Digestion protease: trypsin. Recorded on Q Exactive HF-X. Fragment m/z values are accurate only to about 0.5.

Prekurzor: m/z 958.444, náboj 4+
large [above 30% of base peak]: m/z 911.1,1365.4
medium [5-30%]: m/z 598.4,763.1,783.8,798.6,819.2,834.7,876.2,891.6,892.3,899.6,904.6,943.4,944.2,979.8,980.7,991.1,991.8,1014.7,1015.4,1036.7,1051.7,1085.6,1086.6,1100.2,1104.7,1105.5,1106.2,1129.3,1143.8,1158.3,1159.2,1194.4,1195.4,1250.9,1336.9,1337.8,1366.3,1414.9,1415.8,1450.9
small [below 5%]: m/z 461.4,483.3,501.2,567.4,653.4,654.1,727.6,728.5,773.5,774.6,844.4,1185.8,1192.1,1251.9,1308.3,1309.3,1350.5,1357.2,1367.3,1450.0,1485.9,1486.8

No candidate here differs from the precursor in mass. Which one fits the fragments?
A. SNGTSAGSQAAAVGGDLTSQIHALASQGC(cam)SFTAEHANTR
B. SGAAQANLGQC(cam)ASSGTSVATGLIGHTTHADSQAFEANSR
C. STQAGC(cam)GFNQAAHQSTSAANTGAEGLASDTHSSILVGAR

SNGTSAGSQAAAVGGDLTSQIHALASQGC(cam)SFTAEHANTR, candidate A. Per candidate, the matched b and y ions number 34 for A, 9 for B and 9 for C.

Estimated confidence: confident, 99%
Annotation: 461.4 [y4] | 501.2 [b6-NH3] | 567.4 [y10 2+] | 598.4 [y5] | 798.6 [y7] | 819.2 [y15 2+] | 844.4 [b10-NH3] | 891.6 [y25 3+] | 899.6 [y8] | 911.1 [y17 2+] | 979.8 [y18 2+] | 991.1 [y29 3+] | 1014.7 [y30 3+] | 1086.6 [y32 3+] | 1100.2 [y20 2+] | 1105.5 [y33 3+] | 1129.3 [y34 3+] | 1143.8 [y21 2+] | 1158.3 [y35 3+] | 1194.4 [y22 2+] | 1250.9 [y23 2+] | 1308.3 [y24 2+] | 1336.9 [y25 2+] | 1350.5 [y12] | 1365.4 [y26 2+] | 1414.9 [y27 2+] | 1485.9 [y29 2+]